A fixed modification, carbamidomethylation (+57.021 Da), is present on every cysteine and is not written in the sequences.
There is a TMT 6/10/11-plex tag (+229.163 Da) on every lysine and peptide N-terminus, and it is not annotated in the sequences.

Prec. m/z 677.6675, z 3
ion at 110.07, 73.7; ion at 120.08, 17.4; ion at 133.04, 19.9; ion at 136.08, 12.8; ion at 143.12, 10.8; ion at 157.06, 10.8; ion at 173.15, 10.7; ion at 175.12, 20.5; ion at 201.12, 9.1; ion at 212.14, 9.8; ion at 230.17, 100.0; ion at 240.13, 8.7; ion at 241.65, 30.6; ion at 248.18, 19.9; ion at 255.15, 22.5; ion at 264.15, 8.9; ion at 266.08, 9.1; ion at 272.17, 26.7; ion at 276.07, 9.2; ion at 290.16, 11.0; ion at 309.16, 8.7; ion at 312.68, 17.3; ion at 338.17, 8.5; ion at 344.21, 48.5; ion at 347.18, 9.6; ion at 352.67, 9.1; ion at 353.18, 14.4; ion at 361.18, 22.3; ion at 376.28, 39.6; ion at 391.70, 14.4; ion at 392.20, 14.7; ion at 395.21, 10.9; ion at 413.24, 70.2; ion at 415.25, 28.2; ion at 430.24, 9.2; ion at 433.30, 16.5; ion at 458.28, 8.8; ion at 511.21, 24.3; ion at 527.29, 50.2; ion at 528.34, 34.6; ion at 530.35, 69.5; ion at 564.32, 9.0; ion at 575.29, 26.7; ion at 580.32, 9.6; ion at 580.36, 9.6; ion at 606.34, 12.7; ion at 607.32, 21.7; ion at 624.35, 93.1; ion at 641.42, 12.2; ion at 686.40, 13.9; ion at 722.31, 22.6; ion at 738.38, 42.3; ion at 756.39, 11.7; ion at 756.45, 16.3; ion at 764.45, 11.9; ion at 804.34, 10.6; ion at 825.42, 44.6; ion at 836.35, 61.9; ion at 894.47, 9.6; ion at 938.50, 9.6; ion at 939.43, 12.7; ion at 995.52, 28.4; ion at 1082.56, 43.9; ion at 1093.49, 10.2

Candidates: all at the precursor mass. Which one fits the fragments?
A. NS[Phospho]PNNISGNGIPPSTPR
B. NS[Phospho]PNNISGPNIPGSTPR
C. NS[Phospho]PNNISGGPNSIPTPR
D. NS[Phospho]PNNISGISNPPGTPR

D

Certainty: 0.99
Labelled peaks: {"y_1": 175.12, "int(IS)": 201.12, "intact tag": 230.17, "y_2-NH3": 255.15, "y_5++": 264.15, "y_2": 272.17, "int(NPP)": 309.16, "y_6++": 312.68, "b_1": 344.21, "int(PPGT)": 353.18, "b_2-H3PO4": 413.24, "y_4": 430.24, "b_2": 511.21, "y_5": 527.29, "y_6-H2O": 606.34, "y_6-NH3": 607.32, "y_6": 624.35, "b_4": 722.31, "y_8": 825.42, "b_5": 836.35, "y_9": 938.50, "y_10": 995.52, "y_11": 1082.56, "b_8": 1093.49}